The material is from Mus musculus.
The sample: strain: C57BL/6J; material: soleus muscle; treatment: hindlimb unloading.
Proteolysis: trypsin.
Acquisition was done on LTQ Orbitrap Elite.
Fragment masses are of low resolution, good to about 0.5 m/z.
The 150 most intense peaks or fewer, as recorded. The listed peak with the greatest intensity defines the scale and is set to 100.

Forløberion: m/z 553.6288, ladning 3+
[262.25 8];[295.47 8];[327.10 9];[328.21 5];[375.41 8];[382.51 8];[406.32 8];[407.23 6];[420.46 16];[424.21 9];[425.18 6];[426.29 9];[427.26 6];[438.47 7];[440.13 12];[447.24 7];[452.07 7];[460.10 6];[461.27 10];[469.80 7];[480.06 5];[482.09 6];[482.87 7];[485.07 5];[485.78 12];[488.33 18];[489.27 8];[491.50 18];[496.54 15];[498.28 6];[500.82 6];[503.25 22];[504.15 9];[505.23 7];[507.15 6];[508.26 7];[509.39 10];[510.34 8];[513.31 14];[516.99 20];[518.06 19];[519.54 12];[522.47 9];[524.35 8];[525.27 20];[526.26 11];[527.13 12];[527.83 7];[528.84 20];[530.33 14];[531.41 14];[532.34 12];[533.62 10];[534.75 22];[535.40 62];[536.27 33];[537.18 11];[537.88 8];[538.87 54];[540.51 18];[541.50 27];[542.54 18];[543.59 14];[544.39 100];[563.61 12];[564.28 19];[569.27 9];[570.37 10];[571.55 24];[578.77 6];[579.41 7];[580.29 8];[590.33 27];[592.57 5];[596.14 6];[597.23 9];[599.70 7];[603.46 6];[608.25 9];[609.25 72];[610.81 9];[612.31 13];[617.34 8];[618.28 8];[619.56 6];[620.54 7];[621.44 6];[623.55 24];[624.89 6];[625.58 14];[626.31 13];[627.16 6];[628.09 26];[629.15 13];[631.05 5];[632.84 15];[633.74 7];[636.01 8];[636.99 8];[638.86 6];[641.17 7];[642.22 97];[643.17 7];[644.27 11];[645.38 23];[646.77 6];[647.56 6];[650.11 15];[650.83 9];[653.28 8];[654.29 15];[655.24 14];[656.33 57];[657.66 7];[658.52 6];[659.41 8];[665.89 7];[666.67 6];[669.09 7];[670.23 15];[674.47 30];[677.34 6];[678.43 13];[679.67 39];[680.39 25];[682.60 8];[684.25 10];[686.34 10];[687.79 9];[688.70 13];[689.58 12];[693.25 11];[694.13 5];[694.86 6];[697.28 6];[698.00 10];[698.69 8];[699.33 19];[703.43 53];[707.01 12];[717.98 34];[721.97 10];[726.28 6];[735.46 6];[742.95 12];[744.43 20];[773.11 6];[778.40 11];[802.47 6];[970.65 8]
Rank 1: no reliable match